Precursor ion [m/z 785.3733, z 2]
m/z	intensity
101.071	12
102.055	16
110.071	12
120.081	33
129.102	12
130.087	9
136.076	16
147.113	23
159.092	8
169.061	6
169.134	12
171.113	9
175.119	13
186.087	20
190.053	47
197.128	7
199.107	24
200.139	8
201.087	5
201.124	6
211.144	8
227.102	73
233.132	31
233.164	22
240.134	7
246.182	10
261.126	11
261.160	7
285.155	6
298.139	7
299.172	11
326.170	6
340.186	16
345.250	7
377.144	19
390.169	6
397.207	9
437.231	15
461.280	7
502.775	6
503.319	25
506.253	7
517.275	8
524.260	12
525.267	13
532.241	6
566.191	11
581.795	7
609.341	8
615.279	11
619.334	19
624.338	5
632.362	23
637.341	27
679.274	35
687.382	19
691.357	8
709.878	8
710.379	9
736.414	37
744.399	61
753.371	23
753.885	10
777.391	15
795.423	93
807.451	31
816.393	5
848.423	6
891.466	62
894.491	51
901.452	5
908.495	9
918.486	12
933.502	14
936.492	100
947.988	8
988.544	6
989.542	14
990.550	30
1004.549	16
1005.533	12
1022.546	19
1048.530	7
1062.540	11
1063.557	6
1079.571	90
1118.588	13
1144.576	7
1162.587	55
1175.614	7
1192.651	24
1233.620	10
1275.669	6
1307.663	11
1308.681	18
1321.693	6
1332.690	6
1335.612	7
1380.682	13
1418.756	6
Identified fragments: 175.12 y1 | 461.28 y4 | 687.38 y6 | 744.40 y7 | 891.47 y8 | 1004.55 y9 | 502.78 y9^2 | 1118.59 y10 | 1233.62 y11 | 1380.68 y12 | 190.05 b1 | 566.19 b4 | 679.27 b5 | 437.23 y8-H2O^2 | 615.28 b5-CH4SO | 753.37 prec-CH4SO^2 | 377.14 internal FDN | 102.06 immonium E | 120.08 immonium F
Proposed peptide: [+42.0106]-M[+15.9949]FDNLFGPETGKR, 0.99
Formula: C69H104N18O22S; Monoisotopic mass: 1568.7293 Da; Precursor mass error: +1.7 ppm; Bonds covered: 9 of 12; Neutral mass: 1568.732 Da
Likely co-fragmented peptide: WIHSIVAEPEIGQVYEGTVVK, charge 3, m/z 785.41; its peaks: 147.11 y1 | 246.18 y2 | 345.25 y3 | 503.32 y5 | 524.26 b4 | 632.36 y6 | 637.34 b5 | 736.41 b6 | 795.42 y7 | 807.45 b7 | 894.49 y8 | 936.49 b8 | 1022.55 y9 | 1079.57 y10 | 1162.59 b10 | 1192.65 y11 | 1275.67 b11 | 1321.69 y12 | 1332.69 b12 | 1418.76 y13

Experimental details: The digest was prepared with trypsin. Measured on Orbitrap Exploris 480 (HCD).